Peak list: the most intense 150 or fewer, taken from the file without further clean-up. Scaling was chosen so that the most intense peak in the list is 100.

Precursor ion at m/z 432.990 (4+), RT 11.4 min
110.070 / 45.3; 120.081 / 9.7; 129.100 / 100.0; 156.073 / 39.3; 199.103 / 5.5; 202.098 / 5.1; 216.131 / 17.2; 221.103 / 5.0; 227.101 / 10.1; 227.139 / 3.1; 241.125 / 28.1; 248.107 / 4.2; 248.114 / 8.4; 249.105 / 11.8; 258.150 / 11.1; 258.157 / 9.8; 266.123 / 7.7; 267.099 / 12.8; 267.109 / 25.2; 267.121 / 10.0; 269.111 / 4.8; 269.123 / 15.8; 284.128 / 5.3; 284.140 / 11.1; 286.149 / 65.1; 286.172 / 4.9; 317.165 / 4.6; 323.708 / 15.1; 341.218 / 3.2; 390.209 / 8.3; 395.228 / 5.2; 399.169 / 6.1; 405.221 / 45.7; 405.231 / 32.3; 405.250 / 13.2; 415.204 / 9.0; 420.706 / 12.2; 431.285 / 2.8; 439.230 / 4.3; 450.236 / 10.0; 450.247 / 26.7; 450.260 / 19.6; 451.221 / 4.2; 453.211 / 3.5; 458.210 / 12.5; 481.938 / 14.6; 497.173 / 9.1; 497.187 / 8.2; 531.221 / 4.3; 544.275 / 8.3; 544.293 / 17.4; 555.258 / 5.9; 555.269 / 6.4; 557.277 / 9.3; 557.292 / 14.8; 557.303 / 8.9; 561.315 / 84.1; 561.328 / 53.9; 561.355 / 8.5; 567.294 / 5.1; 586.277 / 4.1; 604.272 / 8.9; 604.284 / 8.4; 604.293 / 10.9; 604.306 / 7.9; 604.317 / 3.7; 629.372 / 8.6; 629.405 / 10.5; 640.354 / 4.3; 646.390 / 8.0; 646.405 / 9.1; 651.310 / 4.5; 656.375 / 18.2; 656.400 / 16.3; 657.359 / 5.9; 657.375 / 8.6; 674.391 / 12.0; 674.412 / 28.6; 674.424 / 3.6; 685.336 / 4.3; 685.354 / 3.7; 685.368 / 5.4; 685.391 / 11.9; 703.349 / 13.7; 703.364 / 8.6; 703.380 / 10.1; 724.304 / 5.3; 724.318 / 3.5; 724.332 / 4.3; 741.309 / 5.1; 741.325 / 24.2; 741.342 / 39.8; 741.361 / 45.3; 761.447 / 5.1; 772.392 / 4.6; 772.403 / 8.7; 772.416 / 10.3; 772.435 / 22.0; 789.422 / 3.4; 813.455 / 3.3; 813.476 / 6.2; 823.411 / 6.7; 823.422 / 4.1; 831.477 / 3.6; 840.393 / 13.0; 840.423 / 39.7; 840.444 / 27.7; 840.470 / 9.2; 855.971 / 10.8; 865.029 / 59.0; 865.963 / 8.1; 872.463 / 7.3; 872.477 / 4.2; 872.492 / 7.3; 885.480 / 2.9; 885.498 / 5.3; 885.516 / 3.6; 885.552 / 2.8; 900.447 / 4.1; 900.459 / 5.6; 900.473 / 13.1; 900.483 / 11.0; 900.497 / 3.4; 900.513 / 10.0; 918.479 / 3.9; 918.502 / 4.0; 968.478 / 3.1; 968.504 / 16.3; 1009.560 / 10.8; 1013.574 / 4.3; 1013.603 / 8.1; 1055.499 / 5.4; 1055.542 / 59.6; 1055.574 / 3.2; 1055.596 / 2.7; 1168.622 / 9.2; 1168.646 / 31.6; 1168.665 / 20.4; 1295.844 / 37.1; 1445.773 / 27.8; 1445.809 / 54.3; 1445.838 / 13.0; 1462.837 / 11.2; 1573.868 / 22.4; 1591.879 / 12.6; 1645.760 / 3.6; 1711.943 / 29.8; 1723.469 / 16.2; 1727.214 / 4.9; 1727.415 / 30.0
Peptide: REFKLSKVWRDQH
Match probability: 99%
Theoretical neutral mass: 1727.9220 Da
Share of listed intensity explained: 36%
Cleavages seen: 10 of 12
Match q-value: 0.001
Assignments: 110.070 [H immonium], 120.081 [F immonium], 156.073 [y1], 258.157 [a2], 266.123 [y2-H2O], 267.109 [y2-NH3], 269.123 [b2-NH3], 284.140 [y2], 286.149 [b2], 390.209 [y9+++], 399.169 [y3], 405.221 [a3], 415.204 [b3-H2O], 420.706 [y6++], 458.210 [int. WRD], 481.938 [y11+++], 544.293 [b4-NH3], 555.258 [y4], 557.277 [int. VWRD], 561.315 [b4], 586.277 [int. WRDQ], 640.354 [y10-NH3++], 646.405 [a5], 656.400 [b5-H2O], 657.359 [b5-NH3], 674.391 [b5], 724.318 [y5-NH3], 741.342 [y5], 761.447 [b6], 823.411 [y6-NH3], 840.423 [y6], 872.492 [b7-NH3], 968.504 [y7], 1055.542 [y8], 1168.622 [y9], 1445.809 [b11], 1573.868 [b12]

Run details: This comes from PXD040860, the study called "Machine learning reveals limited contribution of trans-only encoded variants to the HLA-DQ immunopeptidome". Organism: Homo sapiens. Conditions of this sample: run type: fraction series; strain: IHW09075; material: HLA-homozygous B lymphoblastoid cells; medium: RPMI with 15% fetal bovine serum and sodium pyruvate; extract: HLA-DQ-bound peptides (SPVL3 antibody affinity eluate); fraction: RP-HPLC fraction 19. No protease was used to prepare these peptides. Which instrument? TripleTOF 5600.